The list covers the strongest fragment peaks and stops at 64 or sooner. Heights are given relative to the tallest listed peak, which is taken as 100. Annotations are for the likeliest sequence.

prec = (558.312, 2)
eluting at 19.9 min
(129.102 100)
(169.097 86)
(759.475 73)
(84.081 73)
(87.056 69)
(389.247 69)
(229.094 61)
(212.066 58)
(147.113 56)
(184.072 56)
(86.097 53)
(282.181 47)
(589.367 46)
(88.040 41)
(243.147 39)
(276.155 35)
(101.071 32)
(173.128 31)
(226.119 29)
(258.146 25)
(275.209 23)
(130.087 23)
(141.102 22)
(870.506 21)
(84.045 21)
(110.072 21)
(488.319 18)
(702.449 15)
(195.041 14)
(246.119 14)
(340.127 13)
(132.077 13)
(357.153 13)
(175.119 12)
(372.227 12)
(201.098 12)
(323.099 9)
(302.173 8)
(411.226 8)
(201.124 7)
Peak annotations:
ion	m/z
y1 +K	147.113
y2 +K	275.209
y3 +N	389.247
y4 +V	488.319
y5 +T	589.367
y6 +L	702.449
y7 +G	759.475
b2 +NN	229.094
b3 +Q	357.153
y1-18	129.102
y1-17	130.087
y3-17	372.227
y8-17	870.506
b2-17	212.066
b3-17	340.127
a1	87.056
a2	201.098
internal TV-28	173.128
internal TV	201.124
internal NK	243.147
immonium Q-17	84.045
immonium K-17	84.081
immonium L/I	86.097
immonium Q	101.071
Peptide call: NNQGLTVNKK
Match probability: 0.99
Modifications: none; Chemical formula: C46H82N16O16; Backbone bonds with an ion: 8 of 9; Residues whose order the peaks leave open: none

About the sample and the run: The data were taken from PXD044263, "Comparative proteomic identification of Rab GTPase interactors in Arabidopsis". The sample was obtained from Arabidopsis thaliana. The study sought candidate interactors of post-Golgi Rab GTPases in Arabidopsis roots. GFP-tagged RAB-A5c, RAB-A2a and RAB-G3f were pulled down with anti-GFP beads from crosslinked microsomes, with untagged wild-type Col-0 plants as control, about three replicates per line. Interactor lists were ranked by comparing the proteomes. The sample: strain: Col-0; material: roots; treatment: naphthyl acetic acid; dose: 5 µM; time: 3 days after treatment (17 days growth); medium: 0.3x Murashige and Skoog, 1% sucrose, liquid; extract: anti-GFP co-immunoprecipitation of crosslinked microsomes. The proteins had been digested by trypsin. Instrument of acquisition: Q Exactive.